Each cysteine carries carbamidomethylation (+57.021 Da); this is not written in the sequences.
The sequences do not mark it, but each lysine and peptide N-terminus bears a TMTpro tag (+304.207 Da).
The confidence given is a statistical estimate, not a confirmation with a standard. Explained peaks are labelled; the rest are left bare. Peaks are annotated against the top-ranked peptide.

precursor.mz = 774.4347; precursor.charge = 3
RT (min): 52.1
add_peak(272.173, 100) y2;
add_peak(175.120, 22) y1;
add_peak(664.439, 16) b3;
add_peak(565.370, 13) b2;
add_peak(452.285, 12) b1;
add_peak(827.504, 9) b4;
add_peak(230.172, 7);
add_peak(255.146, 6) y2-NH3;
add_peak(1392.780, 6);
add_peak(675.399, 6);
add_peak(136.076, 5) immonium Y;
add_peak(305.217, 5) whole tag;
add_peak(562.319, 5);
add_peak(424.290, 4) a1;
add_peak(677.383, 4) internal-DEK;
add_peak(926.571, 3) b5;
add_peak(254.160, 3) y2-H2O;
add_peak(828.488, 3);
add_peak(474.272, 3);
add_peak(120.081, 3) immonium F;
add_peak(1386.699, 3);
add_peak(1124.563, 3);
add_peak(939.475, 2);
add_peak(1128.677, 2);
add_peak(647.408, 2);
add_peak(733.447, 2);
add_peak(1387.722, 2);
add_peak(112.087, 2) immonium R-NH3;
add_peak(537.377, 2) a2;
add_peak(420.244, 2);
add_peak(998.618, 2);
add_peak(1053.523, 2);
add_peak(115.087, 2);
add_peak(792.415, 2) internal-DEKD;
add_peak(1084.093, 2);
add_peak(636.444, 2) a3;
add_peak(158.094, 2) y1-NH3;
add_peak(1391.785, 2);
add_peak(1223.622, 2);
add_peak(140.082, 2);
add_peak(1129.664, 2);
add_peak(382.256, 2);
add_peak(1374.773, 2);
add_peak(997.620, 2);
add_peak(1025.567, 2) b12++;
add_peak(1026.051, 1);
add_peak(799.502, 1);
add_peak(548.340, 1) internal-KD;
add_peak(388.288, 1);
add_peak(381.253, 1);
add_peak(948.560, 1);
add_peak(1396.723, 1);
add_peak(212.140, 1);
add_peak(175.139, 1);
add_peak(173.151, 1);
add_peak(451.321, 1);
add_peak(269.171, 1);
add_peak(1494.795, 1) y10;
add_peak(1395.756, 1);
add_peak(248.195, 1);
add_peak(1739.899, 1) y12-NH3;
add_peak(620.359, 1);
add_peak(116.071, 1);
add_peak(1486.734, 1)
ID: FLVYVANFDEKDPR [high]
Modified residues: only the fixed ones | Monoisotopic mass: 2320.2713 Da | Error: +4.7 ppm | Explained intensity: 71% | Source protein: Rab GDP dissociation inhibitor beta (Gdi2, Q61598) | Position in protein: 143-156 | Observed mass: 2320.282 Da | Residues whose order the peaks leave open: A6-D12

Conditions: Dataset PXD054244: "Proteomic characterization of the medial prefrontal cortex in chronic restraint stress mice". The specimen is from Mus musculus. Sample conditions: material: medial prefrontal cortex. The sample was digested using trypsin. Instrument of acquisition: Orbitrap Fusion Lumos.